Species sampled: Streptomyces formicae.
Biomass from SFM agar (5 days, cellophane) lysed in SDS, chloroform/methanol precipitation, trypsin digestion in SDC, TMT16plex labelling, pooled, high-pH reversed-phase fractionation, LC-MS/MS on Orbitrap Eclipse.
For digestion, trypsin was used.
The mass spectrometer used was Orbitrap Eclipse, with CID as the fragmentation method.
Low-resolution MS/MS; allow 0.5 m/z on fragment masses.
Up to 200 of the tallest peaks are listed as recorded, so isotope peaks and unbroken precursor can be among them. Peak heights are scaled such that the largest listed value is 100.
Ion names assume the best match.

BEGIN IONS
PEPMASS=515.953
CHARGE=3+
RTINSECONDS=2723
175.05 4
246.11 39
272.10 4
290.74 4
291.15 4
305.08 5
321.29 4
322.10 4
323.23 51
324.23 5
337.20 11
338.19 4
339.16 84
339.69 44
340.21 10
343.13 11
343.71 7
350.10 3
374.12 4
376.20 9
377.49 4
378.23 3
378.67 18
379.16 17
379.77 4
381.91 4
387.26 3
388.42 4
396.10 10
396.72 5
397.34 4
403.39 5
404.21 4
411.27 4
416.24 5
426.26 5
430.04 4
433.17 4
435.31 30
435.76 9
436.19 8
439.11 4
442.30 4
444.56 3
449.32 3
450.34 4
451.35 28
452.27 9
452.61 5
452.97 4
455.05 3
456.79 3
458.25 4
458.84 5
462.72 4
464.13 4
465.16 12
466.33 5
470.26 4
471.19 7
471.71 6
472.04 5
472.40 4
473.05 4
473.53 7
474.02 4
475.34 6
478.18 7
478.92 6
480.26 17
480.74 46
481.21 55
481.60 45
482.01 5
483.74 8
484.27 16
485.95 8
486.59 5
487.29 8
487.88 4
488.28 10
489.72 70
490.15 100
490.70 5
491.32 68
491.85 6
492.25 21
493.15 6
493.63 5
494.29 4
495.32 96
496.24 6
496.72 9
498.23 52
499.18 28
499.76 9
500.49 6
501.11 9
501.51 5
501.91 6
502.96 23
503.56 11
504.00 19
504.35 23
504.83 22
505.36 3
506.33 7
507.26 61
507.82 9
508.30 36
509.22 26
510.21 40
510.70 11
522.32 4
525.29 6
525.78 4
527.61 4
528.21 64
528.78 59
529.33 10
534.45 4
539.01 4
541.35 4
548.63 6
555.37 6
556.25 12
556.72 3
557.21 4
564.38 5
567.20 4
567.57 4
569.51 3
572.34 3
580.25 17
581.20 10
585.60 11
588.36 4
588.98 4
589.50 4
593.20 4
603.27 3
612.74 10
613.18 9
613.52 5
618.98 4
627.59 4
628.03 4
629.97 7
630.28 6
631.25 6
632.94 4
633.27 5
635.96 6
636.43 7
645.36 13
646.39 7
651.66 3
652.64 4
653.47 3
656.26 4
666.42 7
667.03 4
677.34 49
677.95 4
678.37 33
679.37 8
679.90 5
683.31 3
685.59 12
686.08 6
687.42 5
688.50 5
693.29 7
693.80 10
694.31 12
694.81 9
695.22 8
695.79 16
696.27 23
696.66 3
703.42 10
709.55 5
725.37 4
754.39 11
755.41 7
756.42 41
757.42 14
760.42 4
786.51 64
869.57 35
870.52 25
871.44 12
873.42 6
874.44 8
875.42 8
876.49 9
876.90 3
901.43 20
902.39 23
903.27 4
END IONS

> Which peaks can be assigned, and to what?
339.16 = y7++, 376.20 = b1, 435.31 = b6++, 483.74 = b7++, 510.21 = precursor-H2O+++, 528.21 = y11++, 580.25 = y6, 588.36 = b3, 677.34 = y7, 756.42 = b5, 757.42 = b5 isotope, 869.57 = b6, 870.52 = b6 isotope

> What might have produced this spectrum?
[TMTpro]-ADPPALPPGGHGR
P(correct): 0.99

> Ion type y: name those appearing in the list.
y6, y7 and y11.